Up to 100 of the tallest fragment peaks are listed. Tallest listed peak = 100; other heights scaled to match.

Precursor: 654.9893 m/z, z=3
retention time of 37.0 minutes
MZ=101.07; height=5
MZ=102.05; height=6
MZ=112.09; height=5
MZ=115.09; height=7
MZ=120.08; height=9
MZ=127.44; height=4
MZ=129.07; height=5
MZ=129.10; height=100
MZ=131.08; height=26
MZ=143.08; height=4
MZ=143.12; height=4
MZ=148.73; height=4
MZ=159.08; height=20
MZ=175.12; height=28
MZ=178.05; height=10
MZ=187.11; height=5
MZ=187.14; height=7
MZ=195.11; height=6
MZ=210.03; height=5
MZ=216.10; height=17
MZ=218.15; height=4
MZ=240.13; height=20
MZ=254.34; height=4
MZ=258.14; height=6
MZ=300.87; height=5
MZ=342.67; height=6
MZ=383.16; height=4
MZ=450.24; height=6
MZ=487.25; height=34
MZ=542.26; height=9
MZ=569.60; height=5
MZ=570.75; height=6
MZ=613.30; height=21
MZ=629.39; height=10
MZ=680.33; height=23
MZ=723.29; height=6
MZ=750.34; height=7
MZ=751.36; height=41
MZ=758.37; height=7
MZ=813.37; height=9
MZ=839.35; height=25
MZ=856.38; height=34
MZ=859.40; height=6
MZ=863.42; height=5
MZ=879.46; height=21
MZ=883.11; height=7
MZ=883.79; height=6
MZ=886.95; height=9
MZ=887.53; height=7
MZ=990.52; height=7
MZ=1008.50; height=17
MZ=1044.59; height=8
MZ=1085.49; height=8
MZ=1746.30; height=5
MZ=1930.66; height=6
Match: (carb)-AREAAAAGDVEKATEFQR
Probability correct: 85%
Molecular formula: C81H131N27O30
Calculated mass: 1961.9555 Da
Cleavages seen: 10 of 17
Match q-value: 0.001
From protein: Small ribosomal subunit protein bS20 (rpsT, Q9RDM3)
Fragment annotation: 175.12 (y1), 450.24 (y3), 680.33 (y5), 751.36 (y6), 879.46 (y7), 1008.50 (y8), 542.26 (b5), 613.30 (b6), 342.67 (b7²⁺), 856.38 (b9), 383.16 (b3-NH3), 839.35 (b9-NH3), 101.07 (Imm-Q), 102.05 (Imm-E), 112.09 (Imm-R-NH3), 120.08 (Imm-F)

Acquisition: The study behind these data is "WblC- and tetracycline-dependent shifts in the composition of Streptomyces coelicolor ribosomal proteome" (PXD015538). The material is from Streptomyces coelicolor A3(2). The sample: strain: A3(2); material: 70S ribosome fraction; genotype: wblC deletion mutant; treatment: tetracycline; dose: 0.25 µg/ml; time: 2 h. The peptides result from digestion with trypsin. MS2 spectra: HCD, acquired on Q Exactive.